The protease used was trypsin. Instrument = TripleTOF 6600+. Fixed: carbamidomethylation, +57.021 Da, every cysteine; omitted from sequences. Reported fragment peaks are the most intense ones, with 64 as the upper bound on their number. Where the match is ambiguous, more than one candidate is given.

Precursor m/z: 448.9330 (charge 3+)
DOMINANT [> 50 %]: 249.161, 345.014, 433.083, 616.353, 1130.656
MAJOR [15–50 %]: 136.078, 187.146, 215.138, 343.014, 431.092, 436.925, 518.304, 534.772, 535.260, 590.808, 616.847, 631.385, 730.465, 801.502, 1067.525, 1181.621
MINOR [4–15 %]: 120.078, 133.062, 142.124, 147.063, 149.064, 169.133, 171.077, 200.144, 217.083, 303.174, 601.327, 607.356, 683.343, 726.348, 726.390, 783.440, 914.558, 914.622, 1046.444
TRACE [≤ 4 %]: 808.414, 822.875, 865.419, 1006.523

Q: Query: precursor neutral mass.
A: By the relation M = (m/z − 1.00728) × 3, M is 1343.777 Da.

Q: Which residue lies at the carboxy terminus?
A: R = arginine.

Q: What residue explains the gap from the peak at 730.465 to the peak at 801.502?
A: A gap of 71.037 fits alanine (A), residue mass 71.037.

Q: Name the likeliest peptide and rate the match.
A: LTSEIAVIQSKR
Conf.: high

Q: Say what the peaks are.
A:
187.146	a2
215.138	b2
518.304	y4
607.356	y11-H2O^2
616.353	y11^2
631.385	y5
730.465	y6
801.502	y7
1130.656	y10

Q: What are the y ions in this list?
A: y4, y5, y6, y7, y10 and y11.

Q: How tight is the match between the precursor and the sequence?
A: The calculated m/z equals 448.9330; accordingly, the error equals -0.1 ppm.

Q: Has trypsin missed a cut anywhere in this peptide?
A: 1 missed: after K11.